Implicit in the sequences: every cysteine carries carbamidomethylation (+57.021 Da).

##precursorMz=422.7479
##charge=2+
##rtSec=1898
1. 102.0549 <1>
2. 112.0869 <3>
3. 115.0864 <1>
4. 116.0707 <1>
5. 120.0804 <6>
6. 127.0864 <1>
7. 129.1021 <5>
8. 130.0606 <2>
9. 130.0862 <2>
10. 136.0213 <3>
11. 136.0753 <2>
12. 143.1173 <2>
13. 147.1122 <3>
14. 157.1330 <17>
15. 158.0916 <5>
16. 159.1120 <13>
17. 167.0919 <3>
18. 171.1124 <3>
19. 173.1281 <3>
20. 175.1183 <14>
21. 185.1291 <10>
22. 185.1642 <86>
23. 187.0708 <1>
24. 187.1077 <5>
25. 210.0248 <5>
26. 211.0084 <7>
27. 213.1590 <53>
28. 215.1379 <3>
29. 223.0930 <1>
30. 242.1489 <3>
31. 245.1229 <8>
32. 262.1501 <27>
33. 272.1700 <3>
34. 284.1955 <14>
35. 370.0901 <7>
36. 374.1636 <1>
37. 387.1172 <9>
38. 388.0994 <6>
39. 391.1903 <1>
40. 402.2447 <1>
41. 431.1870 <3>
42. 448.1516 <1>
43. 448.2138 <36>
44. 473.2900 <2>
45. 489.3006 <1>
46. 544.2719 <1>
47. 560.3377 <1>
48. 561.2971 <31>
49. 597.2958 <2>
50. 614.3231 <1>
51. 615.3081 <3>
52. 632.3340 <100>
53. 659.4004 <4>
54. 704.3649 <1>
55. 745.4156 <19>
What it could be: {"VLALGESR": "99%"}
PTMs: none | Molecular formula: C36H65N11O12 | Calculated monoisotopic mass: 843.4814 Da | Intensity explained: 80% | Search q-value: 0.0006
Annotation:
imm(E) 102.0549
imm(R-NH3) 112.0869
int. LG-CO 143.1173
int. LA-CO 157.1330
y1-NH3 158.0916
int. LG 171.1124
y1 175.1183
int. LA 185.1291
a2 185.1642
int. GE 187.0708
b2 213.1590
int. ALG 242.1489
y2-NH3 245.1229
y2 262.1501
b3 284.1955
y3-NH3 374.1636
y3 391.1903
y4-NH3 431.1870
y4 448.2138
y5-NH3 544.2719
y5 561.2971
y6-H2O 614.3231
y6-NH3 615.3081
y6 632.3340
y7 745.4156

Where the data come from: Conditions of this sample: organism: Mycobacterium smegmatis; material: cell lysate immunoprecipitate; treatment: anti-FLAG pull-down; time: 12 h growth. The proteins had been digested by trypsin. Setup: orbitrap, HCD.